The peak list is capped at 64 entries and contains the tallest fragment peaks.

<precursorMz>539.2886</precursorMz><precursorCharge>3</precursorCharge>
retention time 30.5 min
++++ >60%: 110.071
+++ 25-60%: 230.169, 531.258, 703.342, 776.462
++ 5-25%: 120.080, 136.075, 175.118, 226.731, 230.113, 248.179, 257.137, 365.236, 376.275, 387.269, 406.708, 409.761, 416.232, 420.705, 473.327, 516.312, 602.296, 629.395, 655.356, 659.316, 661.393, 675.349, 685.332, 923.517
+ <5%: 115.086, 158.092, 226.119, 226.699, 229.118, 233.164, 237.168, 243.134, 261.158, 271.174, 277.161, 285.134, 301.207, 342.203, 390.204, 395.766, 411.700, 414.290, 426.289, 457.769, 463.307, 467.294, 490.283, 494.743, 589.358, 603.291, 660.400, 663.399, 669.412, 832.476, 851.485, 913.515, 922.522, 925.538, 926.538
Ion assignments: [(175.118, "y1 +R"), (387.269, "y3 +VI"), (516.312, "y4 +E"), (629.395, "y5 +L"), (776.462, "y6 +F"), (913.515, "y7 +H"), (301.207, "b1 +[TMT6plex]-A"), (416.232, "b2 +D"), (531.258, "b3 +D"), (602.296, "b4 +A"), (703.342, "b5 +T"), (420.705, "b6^2+ +H"), (158.092, "y1-17"), (271.174, "y2-17"), (685.332, "b5-18"), (411.700, "b6-18^2+"), (675.349, "a5"), (229.118, "internal EV"), (233.164, "internal FL-28"), (243.134, "internal LE"), (257.137, "internal HF-28"), (261.158, "internal FL"), (285.134, "internal HF"), (342.203, "internal LEV"), (390.204, "internal FLE"), (110.071, "immonium H"), (120.080, "immonium F"), (230.169, "whole tag"), (603.291, "b4 isotope")]
Interpretation: [TMT6plex]-ADDATHFLEVIR
Match confidence: confident, 99%
Other possibilities: -
PTMs: a TMT 6/10/11-plex tag on the N-terminus | Elemental formula: C69[13C]4H115N18[15N]O22 | Theoretical neutral mass: 1614.8569 Da | Bonds covered: 10 of 11 | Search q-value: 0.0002 | Protein match: Clathrin heavy chain 2 (CHC2, Q0WLB5) | Protein positions: 1145-1156 | Protein's organism: Arabidopsis thaliana | Residues whose order the peaks leave open: V10-I11

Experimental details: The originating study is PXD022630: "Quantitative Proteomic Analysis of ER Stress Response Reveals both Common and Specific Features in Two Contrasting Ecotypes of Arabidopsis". Species sampled: Arabidopsis thaliana. Sample details: material: whole seedlings. The protease here was trypsin. Mass spectrometer Q Exactive, fragmentation HCD.